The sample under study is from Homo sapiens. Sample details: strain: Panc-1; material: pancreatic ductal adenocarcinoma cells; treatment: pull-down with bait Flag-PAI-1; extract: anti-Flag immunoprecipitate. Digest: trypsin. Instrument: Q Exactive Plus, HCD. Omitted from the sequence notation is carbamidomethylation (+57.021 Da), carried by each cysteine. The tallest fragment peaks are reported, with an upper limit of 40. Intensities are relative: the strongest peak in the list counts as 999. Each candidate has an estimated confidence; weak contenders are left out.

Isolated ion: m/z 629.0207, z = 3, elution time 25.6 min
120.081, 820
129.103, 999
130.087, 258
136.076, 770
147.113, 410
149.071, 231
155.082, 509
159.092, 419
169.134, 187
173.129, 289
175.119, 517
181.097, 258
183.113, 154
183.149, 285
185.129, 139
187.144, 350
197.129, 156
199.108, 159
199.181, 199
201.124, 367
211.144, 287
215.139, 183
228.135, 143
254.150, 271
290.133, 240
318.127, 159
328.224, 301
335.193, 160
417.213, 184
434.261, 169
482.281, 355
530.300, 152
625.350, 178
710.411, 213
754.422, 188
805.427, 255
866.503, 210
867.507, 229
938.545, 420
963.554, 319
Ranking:
1. KVSYFPTVPGVYIVSTK (strong)
Mods: none
Elemental formula: C91H141N19O24
Mass error: +0.3 ppm
Bonds covered: 6 of 16
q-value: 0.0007
Residues whose order the peaks leave open: K1-V8, G10-V11, Y12-I13, S15-T16
Identified fragments: 120.08 [imm F], 129.10 [y1-H2O], 130.09 [y1-NH3], 136.08 [imm Y], 147.11 [y1], 211.14 [b2-NH3], 254.15 [int. VPG], 335.19 [y3], 417.21 [int. PGVY], 434.26 [y4], 482.28 [y9++], 530.30 [int. PGVYI], 710.41 [y6], 805.43 [b7-H2O], 866.50 [y8], 867.51 [y8 isotope], 963.55 [y9]